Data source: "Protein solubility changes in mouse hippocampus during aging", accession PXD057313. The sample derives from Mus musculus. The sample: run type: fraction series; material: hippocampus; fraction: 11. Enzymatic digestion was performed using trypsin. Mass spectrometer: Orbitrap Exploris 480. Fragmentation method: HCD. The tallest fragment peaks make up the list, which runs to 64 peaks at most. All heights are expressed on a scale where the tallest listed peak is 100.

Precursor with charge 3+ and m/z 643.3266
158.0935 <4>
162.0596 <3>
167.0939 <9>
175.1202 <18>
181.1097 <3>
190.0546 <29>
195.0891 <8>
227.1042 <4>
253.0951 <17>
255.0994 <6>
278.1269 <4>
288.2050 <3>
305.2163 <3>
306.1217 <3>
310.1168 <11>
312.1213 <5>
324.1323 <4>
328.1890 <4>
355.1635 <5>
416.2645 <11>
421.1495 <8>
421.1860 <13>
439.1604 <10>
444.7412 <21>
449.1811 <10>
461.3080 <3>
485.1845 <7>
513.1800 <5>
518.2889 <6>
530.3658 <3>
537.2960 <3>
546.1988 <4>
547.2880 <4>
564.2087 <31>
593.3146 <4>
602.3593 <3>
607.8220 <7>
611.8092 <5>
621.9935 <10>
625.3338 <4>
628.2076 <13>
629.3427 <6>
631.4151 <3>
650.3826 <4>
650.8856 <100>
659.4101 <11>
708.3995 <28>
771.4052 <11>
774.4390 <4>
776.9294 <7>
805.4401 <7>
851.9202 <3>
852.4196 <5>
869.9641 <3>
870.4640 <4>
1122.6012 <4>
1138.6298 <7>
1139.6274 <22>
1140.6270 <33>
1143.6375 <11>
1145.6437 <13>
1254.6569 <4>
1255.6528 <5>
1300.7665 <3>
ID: [+42.0106]-M[+15.9949]EGHDPK[+304.2071]EPEQLR
Match probability: 0.99
Mods: acetylation on the N-terminus, oxidation on M1 and a TMTpro tag on K7; Formula: C75[13C]7H131N21[15N]2O28S; Matched intensity: 68%; Protein's organism: Mus musculus; Measured neutral mass: 1926.958 Da; Order not fixed by the main ion series: E8-E10
Fragment ions:
* 158.0935 = y1-NH3
* 162.0596 = a1
* 167.0939 = GH-CO internal
* 175.1202 = y1
* 190.0546 = b1
* 195.0891 = GH internal
* 227.1042 = EP internal
* 253.0951 = HD internal
* 255.0994 = b2-CH4SO
* 288.2050 = y2
* 305.2163 = cleaved tag
* 306.1217 = EGH-H2O internal
* 310.1168 = GHD internal
* 312.1213 = b3-CH4SO
* 324.1323 = EGH internal
* 355.1635 = PEQ internal
* 416.2645 = y3
* 439.1604 = EGHD internal
* 449.1811 = b4-CH4SO
* 485.1845 = a4
* 513.1800 = b4
* 518.2889 = y10^3+
* 530.3658 = PK[+304.2071] internal
* 537.2960 = y11^3+
* 564.2087 = b5-CH4SO
* 602.3593 = y7^2+
* 621.9935 = parent-CH4SO^3+
* 625.3338 = y5-NH3
* 628.2076 = b5
* 650.8856 = y8^2+
* 659.4101 = PK[+304.2071]E internal
* 708.3995 = y9^2+
* 771.4052 = y6
* 774.4390 = DPK[+304.2071]E internal
* 776.9294 = y10^2+
* 805.4401 = y11^2+
* 869.9641 = y12^2+
* 870.4640 = y12^2+ iso1
* 1300.7665 = y8